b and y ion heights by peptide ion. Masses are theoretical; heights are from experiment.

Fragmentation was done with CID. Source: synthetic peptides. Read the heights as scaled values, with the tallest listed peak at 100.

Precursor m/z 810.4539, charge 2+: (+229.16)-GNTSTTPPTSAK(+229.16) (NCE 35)
	287.192 (int. 2) b1
	376.276 (int. 21) y1
	401.235 (int. 6) b2
	415.253 (int. 3) y6++
	447.313 (int. 7) y2
	502.282 (int. 6) b3
	534.345 (int. 9) y3
	589.314 (int. 18) b4
	635.393 (int. 5) y4
	690.362 (int. 19) b5
	732.445 (int. 17) y5
	791.410 (int. 60) b6
	829.498 (int. 100) y6
	930.546 (int. 14) y7
	1031.593 (int. 11) y8
	1086.563 (int. 5) b9
	1118.625 (int. 7) y9
	1173.595 (int. 5) b10
	1219.673 (int. 3) y10
	1244.632 (int. 12) b11
	1333.716 (int. 2) y11

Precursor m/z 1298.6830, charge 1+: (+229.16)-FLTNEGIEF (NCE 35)
	377.239 (int. 10) b1
	490.323 (int. 21) b2
	591.370 (int. 31) b3
	705.413 (int. 31) b4
	809.368 (int. 2) y7
	834.456 (int. 100) b5
	891.477 (int. 38) b6
	922.452 (int. 4) y8
	1004.561 (int. 12) b7
	1133.604 (int. 10) b8

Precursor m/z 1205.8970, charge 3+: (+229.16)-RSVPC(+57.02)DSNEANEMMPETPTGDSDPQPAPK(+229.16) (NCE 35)
	376.276 (int. 4) y1
	433.768 (int. 2) y6++
	472.745 (int. 5) b6++
	473.328 (int. 34) y2
	544.366 (int. 4) y3
	572.372 (int. 7) b3
	573.282 (int. 11) b8++
	637.803 (int. 4) b9++
	641.418 (int. 34) y4
	673.322 (int. 2) b10++
	719.872 (int. 2) y12++
	730.344 (int. 5) b11++
	770.396 (int. 4) y13++
	794.865 (int. 23) b12++
	829.455 (int. 2) b5
	860.385 (int. 11) b13++
	866.530 (int. 100) y6
	883.444 (int. 27) y15++
	925.905 (int. 32) b14++
	944.482 (int. 29) b6
	948.964 (int. 5) y16++
	981.557 (int. 4) y7
	1031.514 (int. 5) b7
	1038.953 (int. 14) b16++
	1068.589 (int. 18) y8
	1079.006 (int. 2) y18++
	1089.477 (int. 20) b17++
	1138.003 (int. 2) b18++
	1145.557 (int. 2) b8
	1171.546 (int. 5) y20++
	1183.616 (int. 4) y9
	1188.527 (int. 20) b19++
	1240.637 (int. 2) y10
	1274.600 (int. 36) b9
	1318.067 (int. 2) b22++
	1345.637 (int. 4) b10
	1438.738 (int. 11) y12
	1459.680 (int. 4) b11
	1488.136 (int. 2) b25++
	1522.660 (int. 5) y26++
	1539.785 (int. 4) y13
	1588.722 (int. 4) b12
	1719.763 (int. 5) b13
	1765.881 (int. 12) y15
	1850.803 (int. 16) b14

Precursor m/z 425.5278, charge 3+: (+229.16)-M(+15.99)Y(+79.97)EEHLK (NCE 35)
	130.602 (int. 15) y2++
	147.113 (int. 13) y1
	199.132 (int. 8) y3++
	260.197 (int. 19) y2
	263.653 (int. 12) y4++
	328.174 (int. 14) y5++
	377.206 (int. 50) b1
	397.256 (int. 53) y3
	449.689 (int. 7) y6++
	508.193 (int. 100) b5++
	526.298 (int. 22) y4
	564.735 (int. 53) b6++
	620.235 (int. 20) b2
	655.341 (int. 4) y5
	749.278 (int. 13) b3
	878.320 (int. 8) b4

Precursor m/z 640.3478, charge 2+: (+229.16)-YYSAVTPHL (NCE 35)
	269.161 (int. 13) y2
	366.214 (int. 34) y3
	393.234 (int. 2) b1
	467.261 (int. 4) y4
	556.297 (int. 3) b2
	566.330 (int. 8) y5
	574.801 (int. 43) b8++
	643.329 (int. 2) b3
	714.366 (int. 12) b4
	813.434 (int. 30) b5
	887.462 (int. 2) y8
	914.482 (int. 100) b6
	1011.535 (int. 2) b7

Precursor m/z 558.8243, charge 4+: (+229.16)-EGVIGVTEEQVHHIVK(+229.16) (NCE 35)
	359.213 (int. 2) b1
	363.247 (int. 6) y4++
	376.276 (int. 17) y1
	406.910 (int. 1) y8+++
	416.234 (int. 2) b2
	431.777 (int. 7) y5++
	449.924 (int. 3) y9+++
	475.344 (int. 16) y2
	481.311 (int. 7) y6++
	483.607 (int. 46) y10+++
	515.303 (int. 36) b3
	516.630 (int. 27) y11+++
	535.637 (int. 28) y12+++
	545.340 (int. 14) y7++
	548.956 (int. 13) b13+++
	573.331 (int. 3) y13+++
	586.651 (int. 9) b14+++
	588.428 (int. 5) y3
	609.861 (int. 33) y8++
	619.674 (int. 3) b15+++
	625.361 (int. 1) y15+++
	628.387 (int. 18) b4
	674.383 (int. 20) y9++
	685.408 (int. 40) b5
	725.487 (int. 100) y4
	754.401 (int. 3) b12++
	774.441 (int. 8) y11++
	784.477 (int. 22) b6
	802.952 (int. 28) y12++
	822.931 (int. 6) b13++
	862.546 (int. 1) y5
	885.524 (int. 2) b7
	961.614 (int. 2) y6